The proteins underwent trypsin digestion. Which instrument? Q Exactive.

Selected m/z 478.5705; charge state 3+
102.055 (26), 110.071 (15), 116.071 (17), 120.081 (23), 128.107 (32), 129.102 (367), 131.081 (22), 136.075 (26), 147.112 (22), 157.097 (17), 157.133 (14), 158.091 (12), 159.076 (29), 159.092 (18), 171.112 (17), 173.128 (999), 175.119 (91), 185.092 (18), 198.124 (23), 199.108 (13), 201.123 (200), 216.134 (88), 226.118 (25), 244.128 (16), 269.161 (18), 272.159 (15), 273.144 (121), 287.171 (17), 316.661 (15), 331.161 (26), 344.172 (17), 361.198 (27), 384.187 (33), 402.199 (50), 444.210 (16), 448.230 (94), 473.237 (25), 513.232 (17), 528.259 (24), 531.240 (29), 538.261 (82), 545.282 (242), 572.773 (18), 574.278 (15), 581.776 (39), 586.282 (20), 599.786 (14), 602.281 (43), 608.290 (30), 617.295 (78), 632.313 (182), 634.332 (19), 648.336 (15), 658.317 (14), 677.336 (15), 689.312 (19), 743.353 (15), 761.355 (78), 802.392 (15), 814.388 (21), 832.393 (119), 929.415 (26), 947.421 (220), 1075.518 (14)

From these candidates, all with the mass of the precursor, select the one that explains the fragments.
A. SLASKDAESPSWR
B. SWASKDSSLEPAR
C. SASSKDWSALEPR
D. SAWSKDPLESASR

Candidate A: SLASKDAESPSWR. Matching the b and y ions to the spectrum gives 17 for A, 2 for B, 3 for C and 3 for D.

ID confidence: confident
Explained peaks:
y1	175.119
y2	361.198
y3	448.230
y4	545.282
y4^2	273.144
y5	632.313
y5^2	316.661
y6	761.355
y7	832.393
y8	947.421
y9	1075.518
y9^2	538.261
y10^2	581.776
y11^2	617.295
b2	201.123
b3	272.159
b8	802.392
y1-NH3	158.091
y2-NH3	344.172
y4-NH3	528.259
y7-H2O	814.388
y8-H2O	929.415
y10-H2O^2	572.773
y11-H2O^2	608.290
a2	173.128
internal AS-CO	131.081
internal SP-CO	157.097
internal AS	159.076
internal SP	185.092
internal SK-H2O	198.124
internal SK	216.134
internal KD	244.128
internal ASK-H2O	269.161
internal ASK	287.171
internal SKD	331.161
internal ASKD	402.199
internal KDAE	444.210
E immonium	102.055
W immonium	159.092